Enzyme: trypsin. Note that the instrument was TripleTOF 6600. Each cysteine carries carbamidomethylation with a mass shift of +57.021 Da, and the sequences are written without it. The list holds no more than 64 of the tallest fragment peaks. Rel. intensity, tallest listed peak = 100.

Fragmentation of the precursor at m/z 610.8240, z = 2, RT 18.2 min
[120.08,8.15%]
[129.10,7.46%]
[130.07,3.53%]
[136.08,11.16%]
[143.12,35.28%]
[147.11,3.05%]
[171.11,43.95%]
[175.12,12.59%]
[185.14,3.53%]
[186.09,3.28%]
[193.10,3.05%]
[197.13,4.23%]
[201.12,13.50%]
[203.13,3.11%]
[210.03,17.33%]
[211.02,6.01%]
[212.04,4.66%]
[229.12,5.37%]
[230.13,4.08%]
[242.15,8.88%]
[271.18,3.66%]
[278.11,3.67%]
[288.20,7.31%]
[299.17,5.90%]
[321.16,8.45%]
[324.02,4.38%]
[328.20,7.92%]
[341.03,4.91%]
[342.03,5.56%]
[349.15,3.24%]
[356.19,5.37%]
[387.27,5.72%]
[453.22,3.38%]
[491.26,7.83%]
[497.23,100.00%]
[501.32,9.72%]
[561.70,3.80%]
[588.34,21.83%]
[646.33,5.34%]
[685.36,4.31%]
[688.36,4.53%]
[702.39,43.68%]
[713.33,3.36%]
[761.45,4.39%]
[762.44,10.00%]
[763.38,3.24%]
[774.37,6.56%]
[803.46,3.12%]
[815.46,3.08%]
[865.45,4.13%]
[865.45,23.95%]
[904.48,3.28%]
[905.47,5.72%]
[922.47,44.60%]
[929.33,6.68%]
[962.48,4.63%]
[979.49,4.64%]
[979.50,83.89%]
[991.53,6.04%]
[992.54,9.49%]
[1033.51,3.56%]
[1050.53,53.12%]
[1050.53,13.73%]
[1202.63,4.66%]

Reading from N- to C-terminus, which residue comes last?
Arginine, R.

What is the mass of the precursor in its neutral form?
It comes to 1219.633 Da, via (m/z − 1.00728) × 2.

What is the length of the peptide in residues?
12 amino acid residues.

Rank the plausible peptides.
1) GLAGGYNSNVLR: very strong, 99%

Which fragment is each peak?
136.08 (imm. Y) | 143.12 (a(2)+) | 171.11 (b(2)+) | 175.12 (y(1)+) | 186.09 (int. AGG) | 242.15 (b(3)+) | 271.18 (y(2)-NH3+) | 278.11 (int. YN) | 288.20 (y(2)+) | 299.17 (b(4)+) | 328.20 (a(5)+) | 349.15 (int. AGGY) | 356.19 (b(5)+) | 387.27 (y(3)+) | 501.32 (y(4)+) | 588.34 (y(5)+) | 685.36 (y(6)-NH3+) | 702.39 (y(6)+) | 865.45 (y(7)+) | 922.47 (y(8)+) | 962.48 (y(9)-NH3+) | 979.50 (y(9)+) | 1033.51 (y(10)-NH3+) | 1050.53 (y(10)+)

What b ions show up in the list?
b2, b3, b4 and b5.

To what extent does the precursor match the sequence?
Theoretical m/z = 610.8227, thus error = +2.1 ppm.

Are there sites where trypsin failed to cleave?
No missed cleavages.

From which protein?
ATP synthase gamma chain (atpG, Q6HAX9), residues 86 to 97.